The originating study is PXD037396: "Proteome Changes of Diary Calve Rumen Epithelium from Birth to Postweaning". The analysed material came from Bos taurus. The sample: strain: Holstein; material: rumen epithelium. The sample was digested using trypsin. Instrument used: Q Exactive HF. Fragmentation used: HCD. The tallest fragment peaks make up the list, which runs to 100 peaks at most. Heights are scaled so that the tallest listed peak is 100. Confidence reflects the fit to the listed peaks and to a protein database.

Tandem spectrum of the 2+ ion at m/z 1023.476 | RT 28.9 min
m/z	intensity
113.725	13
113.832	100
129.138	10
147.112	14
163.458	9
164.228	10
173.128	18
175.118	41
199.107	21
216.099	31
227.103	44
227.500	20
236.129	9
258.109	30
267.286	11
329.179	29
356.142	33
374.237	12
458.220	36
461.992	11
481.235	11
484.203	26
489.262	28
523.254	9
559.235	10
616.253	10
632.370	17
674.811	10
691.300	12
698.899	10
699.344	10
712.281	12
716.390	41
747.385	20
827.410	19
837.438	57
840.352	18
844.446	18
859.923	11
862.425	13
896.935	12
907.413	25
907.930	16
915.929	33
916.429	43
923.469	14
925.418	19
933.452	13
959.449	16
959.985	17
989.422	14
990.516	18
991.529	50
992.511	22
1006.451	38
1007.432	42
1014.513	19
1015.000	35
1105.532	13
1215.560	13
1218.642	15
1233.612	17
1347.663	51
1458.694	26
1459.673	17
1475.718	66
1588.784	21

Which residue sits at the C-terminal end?
Lysine (K)

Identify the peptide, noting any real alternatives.
TNPEEQNNQFQNLDQVK (confidence 99%)

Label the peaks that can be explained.
- y12, 1475.72
- y11, 1347.66
- y15^2+ isotope, 916.43
- y6, 716.39
- y15^2+, 915.93
- int. PEE, 356.14
- b2, 216.10
- y4, 489.26
- int. PEEQ, 484.20
- y12-NH3, 1458.69
- y15-NH3^2+, 907.41
- y7-NH3, 827.41
- y7, 844.45
- y10, 1233.61
- y1, 147.11
- int. PEEQNN, 712.28
- y3, 374.24

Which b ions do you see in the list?
b2.